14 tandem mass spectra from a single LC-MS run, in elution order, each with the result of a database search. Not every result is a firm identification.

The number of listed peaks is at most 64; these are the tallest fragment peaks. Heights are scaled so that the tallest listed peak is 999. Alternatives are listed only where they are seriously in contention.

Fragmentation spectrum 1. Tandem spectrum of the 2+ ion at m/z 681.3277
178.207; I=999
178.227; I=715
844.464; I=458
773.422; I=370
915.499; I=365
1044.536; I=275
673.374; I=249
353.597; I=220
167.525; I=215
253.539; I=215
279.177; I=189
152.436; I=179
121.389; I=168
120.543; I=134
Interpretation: EGMEAAVEK[GG]QR (prob. 0.90)
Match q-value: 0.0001
Stretches of unproven order: E1-M3, V7-R11
Peak identities: 773.422 = y5, 844.464 = y6, 915.499 = y7, 1044.536 = y8

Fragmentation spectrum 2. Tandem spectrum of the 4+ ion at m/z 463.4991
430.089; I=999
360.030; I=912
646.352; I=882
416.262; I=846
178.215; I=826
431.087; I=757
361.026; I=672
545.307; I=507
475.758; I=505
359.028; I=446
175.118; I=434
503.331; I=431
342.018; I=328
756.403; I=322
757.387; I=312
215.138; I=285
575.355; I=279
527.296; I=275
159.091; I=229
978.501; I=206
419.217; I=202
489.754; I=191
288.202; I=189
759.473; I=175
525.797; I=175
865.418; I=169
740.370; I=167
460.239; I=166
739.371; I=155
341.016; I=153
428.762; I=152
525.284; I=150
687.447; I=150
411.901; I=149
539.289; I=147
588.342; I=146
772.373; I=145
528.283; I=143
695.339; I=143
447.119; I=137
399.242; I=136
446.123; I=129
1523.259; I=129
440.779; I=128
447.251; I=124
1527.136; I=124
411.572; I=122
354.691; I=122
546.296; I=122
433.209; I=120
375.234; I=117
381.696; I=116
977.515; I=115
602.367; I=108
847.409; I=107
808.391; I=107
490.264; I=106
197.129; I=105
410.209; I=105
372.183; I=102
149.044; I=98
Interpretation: LEGHK[GG]EGIVQTEQIR (prob. 0.99)
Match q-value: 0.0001
Stretches of unproven order: L1-E6
Peak identities: 175.118 = y1, 288.202 = y2, 416.262 = y3, 545.307 = y4, 646.352 = y5, 808.391 = b6, 865.418 = b7, 433.209 = b7 2+, 978.501 = b8, 489.754 = b8 2+, 539.289 = b9 2+, 527.296 = y4-H2O, 528.283 = y4-NH3, 756.403 = y6-H2O, 757.387 = y6-NH3, 847.409 = b7-H2O, 215.138 = a2

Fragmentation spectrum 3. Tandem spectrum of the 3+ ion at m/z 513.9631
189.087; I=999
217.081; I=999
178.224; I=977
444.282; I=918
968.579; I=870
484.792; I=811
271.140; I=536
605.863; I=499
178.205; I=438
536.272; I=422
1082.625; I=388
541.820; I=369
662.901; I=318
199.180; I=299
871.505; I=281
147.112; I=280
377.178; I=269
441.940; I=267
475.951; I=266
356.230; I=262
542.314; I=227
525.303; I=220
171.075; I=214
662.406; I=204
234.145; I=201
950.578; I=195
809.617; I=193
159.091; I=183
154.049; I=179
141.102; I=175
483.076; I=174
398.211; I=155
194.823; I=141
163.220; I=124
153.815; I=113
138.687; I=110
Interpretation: SELK[GG]PGELKPLSK (prob. 0.98)
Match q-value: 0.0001
Stretches of unproven order: S1-E2, P5-K9, P10-L11
Peak identities: 147.112 = y1, 234.145 = y2, 444.282 = y4, 968.579 = y9, 484.792 = y9 2+, 605.863 = y10 2+, 662.406 = y11 2+, 441.940 = y11 3+, 217.081 = b2, 189.087 = a2, 356.230 = internal LK[GG], 525.303 = internal PGELK

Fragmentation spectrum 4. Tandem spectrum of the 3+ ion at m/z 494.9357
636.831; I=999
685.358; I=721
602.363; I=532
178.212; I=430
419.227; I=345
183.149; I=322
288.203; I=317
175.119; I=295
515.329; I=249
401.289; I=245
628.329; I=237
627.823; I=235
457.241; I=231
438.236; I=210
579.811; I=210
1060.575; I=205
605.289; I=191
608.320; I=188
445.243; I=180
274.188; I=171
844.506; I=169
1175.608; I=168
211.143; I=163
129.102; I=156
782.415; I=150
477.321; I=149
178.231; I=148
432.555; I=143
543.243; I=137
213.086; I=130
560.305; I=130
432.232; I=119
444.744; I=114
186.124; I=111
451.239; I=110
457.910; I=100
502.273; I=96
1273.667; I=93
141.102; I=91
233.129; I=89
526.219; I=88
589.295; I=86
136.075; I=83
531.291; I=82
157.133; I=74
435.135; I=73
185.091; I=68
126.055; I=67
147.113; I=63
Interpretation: IPPDSEK[GG]SNLIR (prob. 0.99)
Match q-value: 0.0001
Stretches of unproven order: S5-E6
Peak identities: 175.119 = y1, 288.203 = y2, 401.289 = y3, 515.329 = y4, 602.363 = y5, 844.506 = y6, 1060.575 = y8, 1175.608 = y9, 636.831 = y10 2+, 685.358 = y11 2+, 457.241 = y11 3+, 211.143 = b2, 627.823 = y10-H2O 2+, 589.295 = b10-H2O 2+, 183.149 = a2, 185.091 = internal PD-CO, 213.086 = internal PD, 526.219 = internal PPDSE, 628.329 = y10-H2O 2+ 13C

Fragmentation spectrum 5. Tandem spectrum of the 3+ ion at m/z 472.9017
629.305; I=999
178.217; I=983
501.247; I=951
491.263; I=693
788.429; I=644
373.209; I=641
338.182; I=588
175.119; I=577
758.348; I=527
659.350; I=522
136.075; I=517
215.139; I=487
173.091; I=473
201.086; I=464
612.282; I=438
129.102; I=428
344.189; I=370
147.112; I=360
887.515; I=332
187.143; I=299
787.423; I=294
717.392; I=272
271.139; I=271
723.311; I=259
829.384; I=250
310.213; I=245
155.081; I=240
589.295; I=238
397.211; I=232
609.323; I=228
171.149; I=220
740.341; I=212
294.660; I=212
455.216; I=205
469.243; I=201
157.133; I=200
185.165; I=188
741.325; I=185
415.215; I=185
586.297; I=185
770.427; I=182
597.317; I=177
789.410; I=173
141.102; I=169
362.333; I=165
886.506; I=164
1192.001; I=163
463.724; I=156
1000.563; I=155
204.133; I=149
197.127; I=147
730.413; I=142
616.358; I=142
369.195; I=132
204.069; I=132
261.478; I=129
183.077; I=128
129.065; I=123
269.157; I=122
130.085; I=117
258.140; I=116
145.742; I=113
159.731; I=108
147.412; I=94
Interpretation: TK[GG]FPAEQYYR (prob. 0.99)
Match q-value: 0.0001
Stretches of unproven order: T1-K2
Peak identities: 175.119 = y1, 338.182 = y2, 501.247 = y3, 629.305 = y4, 758.348 = y5, 829.384 = y6, 463.724 = y7 2+, 344.189 = b2, 491.263 = b3, 294.660 = b4 2+, 659.350 = b5, 612.282 = y4-NH3, 740.341 = y5-H2O, 741.325 = y5-NH3, 455.216 = y7-NH3 2+, 136.075 = imm Y

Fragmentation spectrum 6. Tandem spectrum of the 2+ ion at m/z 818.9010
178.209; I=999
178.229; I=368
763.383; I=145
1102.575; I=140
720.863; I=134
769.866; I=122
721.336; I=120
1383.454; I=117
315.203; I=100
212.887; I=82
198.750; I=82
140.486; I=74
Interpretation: FC[Carbamidomethyl]LNPK[GG]TNLC[Carbamidomethyl]QK (prob. 0.60)
Peak identities: 763.383 = y6, 1102.575 = y8

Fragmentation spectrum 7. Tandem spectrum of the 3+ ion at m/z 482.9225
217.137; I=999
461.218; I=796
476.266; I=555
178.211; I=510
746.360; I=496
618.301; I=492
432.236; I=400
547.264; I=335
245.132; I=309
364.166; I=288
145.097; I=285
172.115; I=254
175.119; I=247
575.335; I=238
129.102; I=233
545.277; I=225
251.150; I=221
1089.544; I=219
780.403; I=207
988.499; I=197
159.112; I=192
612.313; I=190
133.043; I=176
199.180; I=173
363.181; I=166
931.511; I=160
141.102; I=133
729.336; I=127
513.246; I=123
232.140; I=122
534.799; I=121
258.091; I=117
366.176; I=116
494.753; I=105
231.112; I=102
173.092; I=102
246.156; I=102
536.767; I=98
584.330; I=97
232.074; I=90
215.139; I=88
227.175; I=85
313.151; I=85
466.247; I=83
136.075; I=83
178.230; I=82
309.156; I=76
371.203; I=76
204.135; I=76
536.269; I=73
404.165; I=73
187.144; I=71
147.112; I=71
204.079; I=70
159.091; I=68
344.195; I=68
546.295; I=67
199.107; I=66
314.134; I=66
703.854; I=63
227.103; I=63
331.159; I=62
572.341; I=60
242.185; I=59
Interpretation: MLITK[GG]QADWAR (prob. 0.99)
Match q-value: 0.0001
Stretches of unproven order: M1-L2
Peak identities: 175.119 = y1, 246.156 = y2, 432.236 = y3, 547.264 = y4, 618.301 = y5, 746.360 = y6, 988.499 = y7, 494.753 = y7 2+, 1089.544 = y8, 545.277 = y8 2+, 245.132 = b2, 729.336 = y6-NH3, 536.269 = y8-H2O 2+, 536.767 = y8-NH3 2+, 217.137 = a2, 159.091 = imm W

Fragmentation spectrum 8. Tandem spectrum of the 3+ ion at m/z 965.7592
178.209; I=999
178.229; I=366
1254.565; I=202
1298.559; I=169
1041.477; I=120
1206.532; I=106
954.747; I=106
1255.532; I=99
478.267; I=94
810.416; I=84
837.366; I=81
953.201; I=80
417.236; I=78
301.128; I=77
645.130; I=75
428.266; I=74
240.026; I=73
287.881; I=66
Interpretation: WNSPAEEGSSDC[Carbamidomethyl]EVFSK[GG]NHAAPFSK (prob. 0.60)
Peak identities: 478.267 = y4, 1041.477 = y18 2+, 1254.565 = y22 2+, 301.128 = b2

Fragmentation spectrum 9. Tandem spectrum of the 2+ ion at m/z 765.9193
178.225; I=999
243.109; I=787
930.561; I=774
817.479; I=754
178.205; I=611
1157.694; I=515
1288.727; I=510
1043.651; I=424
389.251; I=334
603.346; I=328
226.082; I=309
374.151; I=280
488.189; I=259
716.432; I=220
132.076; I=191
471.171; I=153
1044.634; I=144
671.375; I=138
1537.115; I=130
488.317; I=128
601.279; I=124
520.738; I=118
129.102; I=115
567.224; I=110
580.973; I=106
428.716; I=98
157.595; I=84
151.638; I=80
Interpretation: NQMNLLTLDVK[GG]K (prob. 0.98)
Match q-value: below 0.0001
Stretches of unproven order: N1-Q2, K11-K12
Peak identities: 389.251 = y2, 488.317 = y3, 603.346 = y4, 716.432 = y5, 817.479 = y6, 930.561 = y7, 1043.651 = y8, 1157.694 = y9, 1288.727 = y10, 243.109 = b2, 374.151 = b3, 488.189 = b4, 601.279 = b5, 129.102 = y1-H2O, 226.082 = b2-NH3, 471.171 = b4-NH3

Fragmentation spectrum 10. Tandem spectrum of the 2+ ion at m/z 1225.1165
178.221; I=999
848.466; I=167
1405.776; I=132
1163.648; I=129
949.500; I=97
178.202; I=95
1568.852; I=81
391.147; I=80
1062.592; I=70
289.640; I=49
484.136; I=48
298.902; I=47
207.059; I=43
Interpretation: VC[Carbamidomethyl]MVYDLYK[GG]TLTPISAAYAR (prob. 0.90)
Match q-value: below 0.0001
Stretches of unproven order: V1-M3, V4-L7, P13-R20
Peak identities: 848.466 = y8, 949.500 = y9, 1062.592 = y10, 1163.648 = y11, 1405.776 = y12, 1568.852 = y13, 391.147 = b3

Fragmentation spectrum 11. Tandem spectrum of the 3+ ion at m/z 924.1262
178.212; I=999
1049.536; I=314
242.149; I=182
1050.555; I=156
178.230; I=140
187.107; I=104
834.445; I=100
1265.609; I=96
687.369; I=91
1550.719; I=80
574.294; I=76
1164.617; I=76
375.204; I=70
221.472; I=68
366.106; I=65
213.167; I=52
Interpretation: IQASTMAFK[GG]QMEQISQFLQAAER (prob. 0.90)
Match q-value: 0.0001
Stretches of unproven order: I1-Q2, A3-I14, S15-Q16, Q19-R23
Peak identities: 574.294 = y5, 687.369 = y6, 834.445 = y7, 1049.536 = y9, 242.149 = b2

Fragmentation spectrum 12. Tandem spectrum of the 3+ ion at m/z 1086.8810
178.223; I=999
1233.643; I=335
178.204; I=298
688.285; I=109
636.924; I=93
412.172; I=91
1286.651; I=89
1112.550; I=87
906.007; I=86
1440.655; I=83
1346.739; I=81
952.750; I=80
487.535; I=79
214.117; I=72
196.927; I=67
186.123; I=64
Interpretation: NVEDETPQDLTEESLVLLPFDDLK[GG]ISGK (prob. 0.55)
Peak identities: 1233.643 = y10, 1346.739 = y11, 214.117 = b2, 688.285 = b6, 186.123 = a2

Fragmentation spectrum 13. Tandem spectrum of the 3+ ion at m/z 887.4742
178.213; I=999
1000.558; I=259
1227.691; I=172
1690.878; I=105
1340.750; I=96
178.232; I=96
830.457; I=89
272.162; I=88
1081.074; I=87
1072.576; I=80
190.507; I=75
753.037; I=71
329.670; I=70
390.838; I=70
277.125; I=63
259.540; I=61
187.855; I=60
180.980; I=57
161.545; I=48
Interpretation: AVTLDPNFLDAYINLGNVLK[GG]EAR (prob. 0.60)
Peak identities: 1000.558 = y8, 1227.691 = y10, 1340.750 = y11, 1081.074 = y18 2+, 272.162 = b3, 1072.576 = y18-NH3 2+

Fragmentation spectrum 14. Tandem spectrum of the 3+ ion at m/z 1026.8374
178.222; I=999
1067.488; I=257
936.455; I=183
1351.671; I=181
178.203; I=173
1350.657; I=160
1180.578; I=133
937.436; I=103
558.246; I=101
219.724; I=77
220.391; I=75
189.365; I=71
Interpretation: ITWIEGK[GG]EPGC[Carbamidomethyl]ETIGLLMSSMDDLIR (prob. 0.60)
Peak identities: 936.455 = y8, 1067.488 = y9, 1180.578 = y10, 1350.657 = y12, 1351.671 = y12 13C

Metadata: Sample from Homo sapiens. Sample conditions: strain: HEK293T; material: cells; genotype: mysterin RING finger mutant (H4014N) overexpression; extract: K-ε-GG ubiquitin remnant peptide enrichment. The proteins had been digested by trypsin. Instrument = Orbitrap Fusion Lumos; fragmentation = HCD.